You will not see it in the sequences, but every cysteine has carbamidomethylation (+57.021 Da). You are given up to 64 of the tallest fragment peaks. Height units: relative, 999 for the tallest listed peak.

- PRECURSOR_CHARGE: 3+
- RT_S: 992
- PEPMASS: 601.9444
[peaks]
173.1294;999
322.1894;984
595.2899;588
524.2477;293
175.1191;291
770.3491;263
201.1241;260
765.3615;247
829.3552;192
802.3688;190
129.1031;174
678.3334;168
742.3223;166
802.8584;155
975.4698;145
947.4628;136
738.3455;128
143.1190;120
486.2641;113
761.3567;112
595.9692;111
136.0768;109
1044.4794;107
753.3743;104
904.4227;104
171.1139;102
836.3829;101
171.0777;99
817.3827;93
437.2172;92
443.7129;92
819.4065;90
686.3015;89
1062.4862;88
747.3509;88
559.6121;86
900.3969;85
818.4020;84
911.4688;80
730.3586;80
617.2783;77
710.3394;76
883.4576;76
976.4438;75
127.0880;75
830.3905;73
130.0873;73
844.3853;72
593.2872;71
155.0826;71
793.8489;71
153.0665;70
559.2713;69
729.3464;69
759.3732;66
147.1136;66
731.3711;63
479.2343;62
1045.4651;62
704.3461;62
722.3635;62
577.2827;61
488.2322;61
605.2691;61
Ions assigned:
ion	m/z
a2	173.1294
y2	322.1894
y5	595.2899
y4	524.2477
y1	175.1191
b2	201.1241
y7-CH4SO	765.3615
y7	829.3552
y6	742.3223
b9	975.4698
a9	947.4628
b4	486.2641
b10-H2O	1044.4794
b8	904.4227
b7	817.3827
y3	437.2172
b8-H2O 2+	443.7129
b10	1062.4862
y8	900.3969
b9-CH4SO	911.4688
b6	730.3586
b9-H2O 2+	479.2343
b10-NH3	1045.4651
y5-H2O	577.2827
b9 2+	488.2322
b11 2+	605.2691
Peptide matches: {"SLERPM[Oxidation]SSASM[Oxidation]ASDFR": 0.99}
PTMs: oxidation on M6 and oxidation on M11 | Precursor error: +10.3 ppm | Intensity explained: 60% | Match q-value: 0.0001 | Source protein: Sorbin and SH3 domain-containing protein 2 (SORBS2, O94875) | Residues: 239-254 | Residues the ladder does not order: S1-L2, E3-R4, P5-M6

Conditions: This sample is of Homo sapiens origin. Protein digestion was performed with trypsin. Instrument: Q Exactive HF; fragmentation: HCD.